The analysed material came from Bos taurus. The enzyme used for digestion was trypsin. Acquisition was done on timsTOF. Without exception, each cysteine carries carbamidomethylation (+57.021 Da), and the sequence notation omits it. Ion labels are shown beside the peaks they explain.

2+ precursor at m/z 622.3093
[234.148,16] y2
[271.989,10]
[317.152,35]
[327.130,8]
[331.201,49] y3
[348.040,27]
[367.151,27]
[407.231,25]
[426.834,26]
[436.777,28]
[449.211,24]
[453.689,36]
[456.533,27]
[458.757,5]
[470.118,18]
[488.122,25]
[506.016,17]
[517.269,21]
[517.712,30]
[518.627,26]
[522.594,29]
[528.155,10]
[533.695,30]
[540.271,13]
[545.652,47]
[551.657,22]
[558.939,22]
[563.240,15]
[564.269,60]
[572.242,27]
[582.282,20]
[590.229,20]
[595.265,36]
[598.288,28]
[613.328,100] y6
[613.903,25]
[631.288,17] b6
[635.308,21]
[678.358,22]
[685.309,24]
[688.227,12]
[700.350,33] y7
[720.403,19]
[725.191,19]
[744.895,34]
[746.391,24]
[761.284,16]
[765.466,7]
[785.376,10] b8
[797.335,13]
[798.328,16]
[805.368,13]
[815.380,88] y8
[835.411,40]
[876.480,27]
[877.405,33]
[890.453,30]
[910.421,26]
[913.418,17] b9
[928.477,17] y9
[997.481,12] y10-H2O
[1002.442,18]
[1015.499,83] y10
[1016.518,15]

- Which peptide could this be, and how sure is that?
  DLSLDSPGQPSK, probability 0.99